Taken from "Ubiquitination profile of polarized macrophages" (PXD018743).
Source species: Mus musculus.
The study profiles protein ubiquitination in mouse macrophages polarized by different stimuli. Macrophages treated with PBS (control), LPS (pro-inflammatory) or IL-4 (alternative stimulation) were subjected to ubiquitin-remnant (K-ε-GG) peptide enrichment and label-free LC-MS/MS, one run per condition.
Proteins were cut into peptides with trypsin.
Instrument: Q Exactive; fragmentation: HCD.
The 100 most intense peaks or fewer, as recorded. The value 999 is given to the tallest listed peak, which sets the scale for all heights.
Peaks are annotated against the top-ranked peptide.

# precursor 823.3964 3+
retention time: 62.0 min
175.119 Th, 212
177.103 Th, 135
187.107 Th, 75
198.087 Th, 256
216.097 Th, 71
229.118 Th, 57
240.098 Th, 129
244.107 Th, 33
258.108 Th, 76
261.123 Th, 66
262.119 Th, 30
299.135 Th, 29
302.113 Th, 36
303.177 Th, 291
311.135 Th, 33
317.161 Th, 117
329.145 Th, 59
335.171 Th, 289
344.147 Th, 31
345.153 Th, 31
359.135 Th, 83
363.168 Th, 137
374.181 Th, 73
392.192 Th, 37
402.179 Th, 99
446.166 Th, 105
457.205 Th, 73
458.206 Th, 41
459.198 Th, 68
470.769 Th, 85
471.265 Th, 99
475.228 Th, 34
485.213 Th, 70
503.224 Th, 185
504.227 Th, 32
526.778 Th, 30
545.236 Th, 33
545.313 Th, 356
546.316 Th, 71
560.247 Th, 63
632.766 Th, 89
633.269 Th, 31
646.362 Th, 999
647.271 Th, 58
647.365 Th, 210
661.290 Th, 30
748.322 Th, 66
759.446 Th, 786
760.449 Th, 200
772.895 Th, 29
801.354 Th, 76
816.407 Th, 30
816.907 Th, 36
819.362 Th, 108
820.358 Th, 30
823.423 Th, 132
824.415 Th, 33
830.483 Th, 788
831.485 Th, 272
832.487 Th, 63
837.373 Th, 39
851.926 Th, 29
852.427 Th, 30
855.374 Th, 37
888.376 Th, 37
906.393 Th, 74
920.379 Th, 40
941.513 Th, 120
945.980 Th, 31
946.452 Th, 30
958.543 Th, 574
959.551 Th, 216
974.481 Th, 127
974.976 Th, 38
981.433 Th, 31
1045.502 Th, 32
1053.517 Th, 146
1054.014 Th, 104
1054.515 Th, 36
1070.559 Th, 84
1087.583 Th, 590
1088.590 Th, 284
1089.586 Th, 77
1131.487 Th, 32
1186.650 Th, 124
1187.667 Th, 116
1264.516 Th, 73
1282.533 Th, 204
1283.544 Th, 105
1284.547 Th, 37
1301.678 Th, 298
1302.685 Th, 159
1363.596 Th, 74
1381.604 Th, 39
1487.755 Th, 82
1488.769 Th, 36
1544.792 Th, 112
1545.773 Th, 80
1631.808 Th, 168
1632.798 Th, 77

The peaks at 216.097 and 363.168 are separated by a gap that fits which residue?
With a residue mass of 147.068, phenylalanine (F) matches the gap of 147.071.

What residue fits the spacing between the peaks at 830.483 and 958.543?
The match is glutamine (Q): gap 128.060, residue mass 128.059.

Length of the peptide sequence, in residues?
23 residues.

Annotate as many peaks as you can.
m/z 175.119: y1 +R
m/z 303.177: y2 +Q
m/z 545.313: y3 +K[GG]
m/z 646.362: y4 +T
m/z 759.446: y5 +L
m/z 830.483: y6 +A
m/z 958.543: y7 +Q
m/z 1087.583: y8 +E
m/z 1186.650: y9 +V
m/z 1301.678: y10 +D
m/z 1487.755: y11 +W
m/z 1544.792: y12 +G
m/z 772.895: y12²⁺
m/z 1631.808: y13 +S
m/z 816.407: y13²⁺
m/z 851.926: y14²⁺ +A
m/z 974.481: y17²⁺ +GST
m/z 1053.517: y19²⁺ +GT
m/z 216.097: b3 +GTG
m/z 363.168: b4 +F
m/z 837.373: b10
m/z 981.433: b12 +SG
m/z 1282.533: b14 +WD
m/z 1381.604: b15 +V
m/z 941.513: y7-NH3
m/z 470.769: y7-H2O²⁺
m/z 471.265: y7-NH3²⁺
m/z 1070.559: y8-NH3
m/z 198.087: b3-H2O
m/z 345.153: b4-H2O
m/z 402.179: b5-H2O
m/z 503.224: b6-H2O
m/z 560.247: b7-H2O
m/z 647.271: b8-H2O
m/z 748.322: b9-H2O
m/z 819.362: b10-H2O
m/z 906.393: b11-H2O
m/z 1264.516: b14-H2O
m/z 1363.596: b15-H2O
m/z 335.171: a4
m/z 229.118: int VE
m/z 240.098: int EQ-H2O
m/z 244.107: int GW
m/z 258.108: int EQ
m/z 262.119: int GFG
m/z 302.113: int WD
m/z 311.135: int EQA-H2O
m/z 329.145: int EQA
m/z 344.147: int DVE
m/z 359.135: int GWD
m/z 446.166: int SGWD
m/z 458.206: int GWDV
m/z 504.227: b6-H2O 13C
m/z 546.316: y3 13C
m/z 647.365: y4 13C
m/z 760.449: y5 13C
m/z 816.907: y13²⁺ 13C
m/z 831.485: y6 13C
m/z 832.487: y6 13C2
m/z 852.427: y14²⁺ 13C
m/z 959.551: y7 13C
m/z 974.976: y17²⁺ 13C
m/z 1054.014: y19²⁺ 13C
m/z 1054.515: y19²⁺ 13C2
m/z 1088.590: y8 13C
m/z 1089.586: y8 13C2
m/z 1283.544: b14 13C
m/z 1284.547: b14 13C2
m/z 1302.685: y10 13C
m/z 1488.769: y11 13C
m/z 1632.798: y13 13C

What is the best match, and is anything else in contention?
GTGFGTGSTASGWDVEQALTK[GG]QR
P(correct): 0.99

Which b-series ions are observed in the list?
b3, b4, b10, b12, b14 and b15.